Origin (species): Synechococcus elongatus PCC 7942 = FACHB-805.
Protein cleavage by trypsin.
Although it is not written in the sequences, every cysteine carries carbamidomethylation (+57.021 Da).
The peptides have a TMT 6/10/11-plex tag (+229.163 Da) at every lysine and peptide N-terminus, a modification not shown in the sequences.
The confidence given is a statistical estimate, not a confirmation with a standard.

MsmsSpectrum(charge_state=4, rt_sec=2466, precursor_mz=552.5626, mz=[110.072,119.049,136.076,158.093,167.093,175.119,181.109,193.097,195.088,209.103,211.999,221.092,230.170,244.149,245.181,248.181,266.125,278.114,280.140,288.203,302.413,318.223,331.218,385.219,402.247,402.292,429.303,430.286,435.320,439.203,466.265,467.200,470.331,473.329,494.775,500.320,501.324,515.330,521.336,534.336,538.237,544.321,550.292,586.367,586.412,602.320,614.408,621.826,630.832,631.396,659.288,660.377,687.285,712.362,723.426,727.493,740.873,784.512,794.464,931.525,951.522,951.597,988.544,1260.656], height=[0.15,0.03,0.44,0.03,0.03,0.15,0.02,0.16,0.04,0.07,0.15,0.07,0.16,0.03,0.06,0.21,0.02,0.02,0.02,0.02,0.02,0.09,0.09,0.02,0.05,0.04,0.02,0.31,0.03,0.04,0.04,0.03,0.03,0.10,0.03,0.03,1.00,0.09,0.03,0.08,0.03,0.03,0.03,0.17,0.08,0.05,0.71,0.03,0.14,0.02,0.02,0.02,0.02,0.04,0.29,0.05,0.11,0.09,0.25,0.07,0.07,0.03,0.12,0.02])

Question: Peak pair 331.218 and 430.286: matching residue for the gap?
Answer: The gap amounts to 99.068; the matching residue is valine (V) at residue mass 99.068.

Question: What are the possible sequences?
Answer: TVAIIGYGSQGHAHALNLR (confidence 0.99)

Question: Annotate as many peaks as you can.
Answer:
110.072: imm(H)
136.076: imm(Y)
158.093: y1-NH3
167.093: internal GH-CO
175.119: y1
181.109: internal HA-CO
193.097: internal GY-CO
195.088: internal GH
209.103: internal HA
221.092: internal GY
230.170: tag ion
266.125: internal GHA
278.114: internal GYG
280.140: internal AHA
288.203: y2
331.218: b1
385.219: y3-NH3
402.247: y3
402.292: a2
430.286: b2
466.265: y8++
473.329: a3
494.775: y9++
501.324: b3
515.330: y4
550.292: y10-NH3++
586.367: y5
586.412: a4
602.320: y11++
614.408: b4
621.826: y12-H2O++
630.832: y12++
712.362: y13++
723.426: y6
727.493: b5
740.873: y14++
784.512: b6
794.464: y7
931.525: y8
988.544: y9
1260.656: y12

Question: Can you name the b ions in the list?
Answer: b1, b2, b3, b4, b5 and b6.

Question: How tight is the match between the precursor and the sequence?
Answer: Compared with the calculated m/z (552.5616), the error amounts to +1.8 ppm.

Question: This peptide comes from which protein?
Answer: Ketol-acid reductoisomerase (NADP(+)) (ilvC, Q31MY7), residues 19 to 37; number of other genes with the same peptide: 1.